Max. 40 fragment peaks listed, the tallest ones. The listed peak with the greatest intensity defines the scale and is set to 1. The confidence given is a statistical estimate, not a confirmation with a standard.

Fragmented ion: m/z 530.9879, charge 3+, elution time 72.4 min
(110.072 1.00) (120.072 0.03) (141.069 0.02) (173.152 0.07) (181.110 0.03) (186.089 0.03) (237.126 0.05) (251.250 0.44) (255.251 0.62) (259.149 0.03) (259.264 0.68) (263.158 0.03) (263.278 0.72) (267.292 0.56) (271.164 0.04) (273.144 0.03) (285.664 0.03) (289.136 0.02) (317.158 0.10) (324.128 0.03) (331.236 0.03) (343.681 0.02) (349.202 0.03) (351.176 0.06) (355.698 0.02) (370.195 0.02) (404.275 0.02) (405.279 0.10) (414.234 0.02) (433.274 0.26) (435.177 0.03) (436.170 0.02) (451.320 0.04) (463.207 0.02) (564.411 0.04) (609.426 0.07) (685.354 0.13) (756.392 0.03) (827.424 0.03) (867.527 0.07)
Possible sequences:
- [TMTpro]-QHDAASLLK[TMTpro]: 0.99
Modified residues: a TMTpro tag on the N-terminus and a TMTpro tag on K9
Chemical formula: C58[13C]14H121N15[15N]4O20
Mass error: +2.0 ppm
Intensity explained: 30%
Order not shown by the fragments: S6-L7
Assignments:
110.072,imm. H
433.274,b1
685.354,b3
405.279,a1
451.320,y1
564.411,y2
827.424,b5
756.392,b4
285.664,b2^2
324.128,int(HDA)
370.195,b4-NH3^2

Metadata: The sample derives from Cricetulus griseus. Experimental condition: run type: fraction series; strain: CHO-K1 GS; material: cells; extract: tryptic peptides, high pH reversed-phase fraction; fraction: fraction 3. Digestion: trypsin. Acquisition instrument: timsTOF Pro.